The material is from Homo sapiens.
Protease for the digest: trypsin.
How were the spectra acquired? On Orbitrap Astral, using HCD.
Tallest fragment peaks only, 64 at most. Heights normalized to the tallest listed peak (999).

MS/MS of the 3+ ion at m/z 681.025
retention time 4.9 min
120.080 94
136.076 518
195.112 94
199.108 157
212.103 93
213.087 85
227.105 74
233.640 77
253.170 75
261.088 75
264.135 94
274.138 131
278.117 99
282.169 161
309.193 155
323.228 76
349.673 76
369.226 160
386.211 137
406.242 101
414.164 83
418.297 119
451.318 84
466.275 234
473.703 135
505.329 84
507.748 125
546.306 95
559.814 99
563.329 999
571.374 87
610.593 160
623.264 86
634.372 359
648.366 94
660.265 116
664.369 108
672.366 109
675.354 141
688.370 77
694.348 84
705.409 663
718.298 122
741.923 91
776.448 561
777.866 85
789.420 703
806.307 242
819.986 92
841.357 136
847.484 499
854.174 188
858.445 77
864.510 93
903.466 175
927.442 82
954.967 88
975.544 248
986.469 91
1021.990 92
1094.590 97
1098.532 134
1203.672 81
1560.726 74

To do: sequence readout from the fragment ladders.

The precursor sits at m/z 681.025 with charge 3+, so the neutral mass is 2040.053 Da.

The y series goes from the C-terminus, and its starting value is water plus a proton (19.018):
y ion 369.226: +350.208 = an unread stretch
y ion 466.275: +97.049 = P
y ion 563.329: +97.054 = P
y ion 789.420: +226.091 = a gap, perhaps E + P
y ion 903.466: +114.046 = N
Going from the last y ion to the whole peptide (MH+): 1137.59 = an unread stretch

With a proton (1.007) as the starting point, the b ladder from the N-terminus reads:
b1 418.297: +417.290 = L/I with the terminal +304.21
b2 505.329: +87.032 = S
b3 634.372: +129.043 = E
b4 705.409: +71.037 = A
b5 776.448: +71.039 = A
b6 847.484: +71.036 = A
b7 975.544: +128.060 = Q

Between the cleavages of b 975.544 and y 903.466, by the precursor mass: 163.06 = Y

Combined: (+304.21)-LSEAAAQYN{226.091}PP{350.208}. These steps give only the mass of each gap. Leu and Ile weigh the same, so both are written L.

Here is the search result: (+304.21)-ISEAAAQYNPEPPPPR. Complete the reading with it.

226.091 = PE (calculated 226.095)
350.208 = PPR (calculated 350.207)
Total: 2040.060 Da calculated, 2040.053 Da from the precursor.

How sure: 99%
Annotation: [(136.076, "immonium Y"), (195.112, "internal PP"), (212.103, "internal NP"), (233.640, "y4^2"), (282.169, "y5^2"), (369.226, "y3"), (386.211, "y7-H2O^2"), (418.297, "b1"), (466.275, "y4"), (505.329, "b2"), (546.306, "y5-NH3"), (563.329, "y5"), (634.372, "b3"), (675.354, "parent-NH3^3"), (705.409, "b4"), (776.448, "b5"), (789.420, "y7"), (847.484, "b6"), (903.466, "y8"), (975.544, "b7")]